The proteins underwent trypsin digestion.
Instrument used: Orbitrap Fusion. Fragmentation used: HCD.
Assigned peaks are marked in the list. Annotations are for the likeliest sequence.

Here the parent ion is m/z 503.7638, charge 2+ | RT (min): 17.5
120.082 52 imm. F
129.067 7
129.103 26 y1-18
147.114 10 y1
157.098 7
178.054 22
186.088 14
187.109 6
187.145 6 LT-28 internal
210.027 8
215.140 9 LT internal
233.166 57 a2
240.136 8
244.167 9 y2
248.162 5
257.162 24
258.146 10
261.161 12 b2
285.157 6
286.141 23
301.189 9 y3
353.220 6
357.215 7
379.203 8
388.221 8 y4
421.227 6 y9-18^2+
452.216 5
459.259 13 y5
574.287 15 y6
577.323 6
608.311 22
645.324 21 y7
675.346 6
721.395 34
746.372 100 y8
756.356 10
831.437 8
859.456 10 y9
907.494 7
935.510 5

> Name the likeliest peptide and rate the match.
1. FLTADASGPK (near certain)

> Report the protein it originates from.
Chaperone protein DnaK (hsp70, Q1Q6N6, Kuenenia stuttgartiensis), residues 261 to 270.